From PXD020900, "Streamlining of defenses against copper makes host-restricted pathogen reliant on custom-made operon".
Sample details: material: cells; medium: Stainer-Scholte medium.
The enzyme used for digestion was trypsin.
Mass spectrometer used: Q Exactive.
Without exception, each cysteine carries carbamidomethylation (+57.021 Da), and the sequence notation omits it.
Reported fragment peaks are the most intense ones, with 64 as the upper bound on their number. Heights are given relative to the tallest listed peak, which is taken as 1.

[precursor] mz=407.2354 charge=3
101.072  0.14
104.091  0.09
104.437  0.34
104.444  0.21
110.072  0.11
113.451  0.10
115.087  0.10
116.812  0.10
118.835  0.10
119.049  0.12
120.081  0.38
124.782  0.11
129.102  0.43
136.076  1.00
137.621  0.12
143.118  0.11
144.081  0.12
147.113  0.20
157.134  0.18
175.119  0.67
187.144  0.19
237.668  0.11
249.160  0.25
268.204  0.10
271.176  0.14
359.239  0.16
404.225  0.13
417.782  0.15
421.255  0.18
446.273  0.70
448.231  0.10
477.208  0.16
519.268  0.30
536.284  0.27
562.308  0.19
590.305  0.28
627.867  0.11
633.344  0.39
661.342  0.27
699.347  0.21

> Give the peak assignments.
{"immonium F": 120.081, "y1+": 175.119, "y2-NH3+": 271.176, "y3+": 359.239, "y4+": 446.273, "b4+": 448.231, "b5+": 519.268, "a6+": 562.308, "b6+": 590.305, "a7+": 633.344, "b7+": 661.342}

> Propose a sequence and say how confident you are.
RGFSAAAISALR
Estimated confidence: 0.99

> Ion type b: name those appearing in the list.
b4, b5, b6 and b7.

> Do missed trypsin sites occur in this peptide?
1; cleavage was missed after R1.

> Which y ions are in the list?
y1, y3 and y4.

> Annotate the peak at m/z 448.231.
Ion: b4+. m/z: 448.231. Corresponds to the first 4 residues (RGFS), charge 1+.